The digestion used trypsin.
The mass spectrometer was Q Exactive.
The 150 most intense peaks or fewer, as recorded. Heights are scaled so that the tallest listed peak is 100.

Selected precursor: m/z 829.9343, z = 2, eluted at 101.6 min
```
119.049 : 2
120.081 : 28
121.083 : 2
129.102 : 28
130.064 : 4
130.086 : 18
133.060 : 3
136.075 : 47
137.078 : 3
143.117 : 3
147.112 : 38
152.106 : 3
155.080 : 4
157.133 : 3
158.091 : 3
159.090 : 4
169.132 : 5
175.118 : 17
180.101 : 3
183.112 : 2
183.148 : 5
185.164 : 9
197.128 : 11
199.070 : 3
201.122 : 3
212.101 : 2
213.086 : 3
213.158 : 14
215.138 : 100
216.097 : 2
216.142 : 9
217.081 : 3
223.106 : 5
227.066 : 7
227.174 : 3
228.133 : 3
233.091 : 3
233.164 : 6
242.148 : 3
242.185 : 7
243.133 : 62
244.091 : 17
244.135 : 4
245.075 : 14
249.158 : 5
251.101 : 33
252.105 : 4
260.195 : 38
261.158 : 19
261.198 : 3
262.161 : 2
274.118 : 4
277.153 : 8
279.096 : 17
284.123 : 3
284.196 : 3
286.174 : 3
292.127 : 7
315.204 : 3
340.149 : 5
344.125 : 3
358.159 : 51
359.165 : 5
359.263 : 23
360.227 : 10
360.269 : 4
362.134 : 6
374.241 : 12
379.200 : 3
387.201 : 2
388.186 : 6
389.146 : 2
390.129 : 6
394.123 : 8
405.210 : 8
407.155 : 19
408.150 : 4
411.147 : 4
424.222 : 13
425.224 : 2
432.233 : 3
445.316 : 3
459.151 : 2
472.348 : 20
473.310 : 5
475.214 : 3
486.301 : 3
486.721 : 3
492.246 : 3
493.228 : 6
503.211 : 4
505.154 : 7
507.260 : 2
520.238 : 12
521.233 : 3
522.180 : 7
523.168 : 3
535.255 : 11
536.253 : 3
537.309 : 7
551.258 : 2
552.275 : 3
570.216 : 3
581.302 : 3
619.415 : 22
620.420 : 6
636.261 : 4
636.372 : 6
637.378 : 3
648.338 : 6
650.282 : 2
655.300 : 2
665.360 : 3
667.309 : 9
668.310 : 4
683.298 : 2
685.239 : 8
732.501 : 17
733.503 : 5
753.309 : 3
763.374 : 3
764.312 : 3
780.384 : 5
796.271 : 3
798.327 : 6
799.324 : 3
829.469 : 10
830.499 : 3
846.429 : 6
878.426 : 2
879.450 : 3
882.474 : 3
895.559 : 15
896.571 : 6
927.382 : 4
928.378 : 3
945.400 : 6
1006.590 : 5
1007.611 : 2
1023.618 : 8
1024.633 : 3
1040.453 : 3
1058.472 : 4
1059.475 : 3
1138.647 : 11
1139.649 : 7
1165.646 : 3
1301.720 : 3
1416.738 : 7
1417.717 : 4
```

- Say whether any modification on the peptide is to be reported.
  No, none.

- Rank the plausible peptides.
  LEDYDQYLFLVLK (99%)

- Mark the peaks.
  y1 at 147.11, y2 at 260.20, y3 at 359.26, y4 at 472.35, y5 at 619.42, y6 at 732.50, y7 at 895.56, y8 at 1023.62, y9 at 1138.65, y10 at 1301.72, y11 at 1416.74, b2 at 243.13, b3 at 358.16, b6 at 764.31, b7 at 927.38, b8 at 1040.45, y1-H2O at 129.10, y1-NH3 at 130.09, y2-H2O at 242.19, y8-NH3 at 1006.59, b3-H2O at 340.15, b4-H2O at 503.21, a2 at 215.14, int(LV-CO) at 185.16, int(LV) at 213.16, int(DQ-CO) at 216.10, int(ED-CO) at 217.08, int(ED-H2O) at 227.07, int(LF-CO) at 233.16, int(DQ) at 244.09, int(ED) at 245.08, int(YL-CO) at 249.16, int(DY-CO) at 251.10, int(LF) at 261.16, int(YL) at 277.15, int(DY) at 279.10, int(QY) at 292.13, int(FLV) at 360.23, int(LFL) at 374.24, int(DYD) at 394.12, int(QYL) at 405.21, int(YDQ) at 407.16, int(YLF) at 424.22, int(LFLV) at 473.31, int(DQYL) at 520.24, int(DYDQ) at 522.18, int(EDYD) at 523.17, int(YLFL) at 537.31, int(YDQY) at 570.22, imm. F at 120.08, imm. Y at 136.08, imm. F isotope at 121.08, imm. Y isotope at 137.08, a2 isotope at 216.14, b2 isotope at 244.14, int(DY-CO) isotope at 252.11, y2 isotope at 261.20, int(LF) isotope at 262.16, b3 isotope at 359.17, y3 isotope at 360.27, int(YLF) isotope at 425.22, y5 isotope at 620.42, y6 isotope at 733.50, b7 isotope at 928.38, y9 isotope at 1139.65